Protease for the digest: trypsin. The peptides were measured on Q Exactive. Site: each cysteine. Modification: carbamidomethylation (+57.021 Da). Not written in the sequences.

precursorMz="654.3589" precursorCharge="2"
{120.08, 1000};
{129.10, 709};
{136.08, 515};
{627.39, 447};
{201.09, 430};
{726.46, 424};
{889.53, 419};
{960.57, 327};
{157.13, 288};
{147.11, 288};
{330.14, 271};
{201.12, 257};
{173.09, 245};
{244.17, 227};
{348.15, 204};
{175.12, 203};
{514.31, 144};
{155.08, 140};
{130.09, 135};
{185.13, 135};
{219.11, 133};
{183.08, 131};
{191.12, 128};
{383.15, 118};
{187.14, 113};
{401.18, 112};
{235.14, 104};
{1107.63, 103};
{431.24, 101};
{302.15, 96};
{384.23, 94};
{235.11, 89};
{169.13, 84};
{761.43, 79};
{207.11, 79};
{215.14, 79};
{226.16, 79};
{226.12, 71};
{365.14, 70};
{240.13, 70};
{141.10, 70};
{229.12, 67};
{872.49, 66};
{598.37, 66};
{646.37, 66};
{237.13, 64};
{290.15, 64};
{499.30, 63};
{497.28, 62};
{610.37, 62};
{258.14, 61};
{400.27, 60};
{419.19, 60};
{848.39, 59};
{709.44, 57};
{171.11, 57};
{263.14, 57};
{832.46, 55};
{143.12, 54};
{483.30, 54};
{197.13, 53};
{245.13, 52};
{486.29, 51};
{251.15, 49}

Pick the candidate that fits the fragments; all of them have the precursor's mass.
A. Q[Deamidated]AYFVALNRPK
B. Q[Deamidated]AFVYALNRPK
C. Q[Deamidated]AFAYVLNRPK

Q[Deamidated]AFAYVLNRPK, candidate C. Matched b and y ions per candidate: 7 for A, 9 for B and 12 for C.

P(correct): 99%
Peaks accounted for:
120.08 → imm. F
129.10 → y1-H2O
136.08 → imm. Y
627.39 → y5
201.09 → b2
726.46 → y6
889.53 → y7
960.57 → y8
147.11 → y1
330.14 → b3-H2O
173.09 → a2
244.17 → y2
348.15 → b3
514.31 → y4
130.09 → y1-NH3
219.11 → int(AF)
183.08 → b2-H2O
191.12 → int(AF-CO)
401.18 → b4-H2O
235.14 → int(YV-CO)
1107.63 → y9
384.23 → int(LNR)
235.11 → int(AY)
207.11 → int(AY-CO)
226.16 → y2-H2O
872.49 → y7-NH3
290.15 → int(AFA)
497.28 → y4-NH3
610.37 → y5-NH3
400.27 → y3
419.19 → b4
709.44 → y6-NH3
263.14 → int(YV)
483.30 → int(VLNR)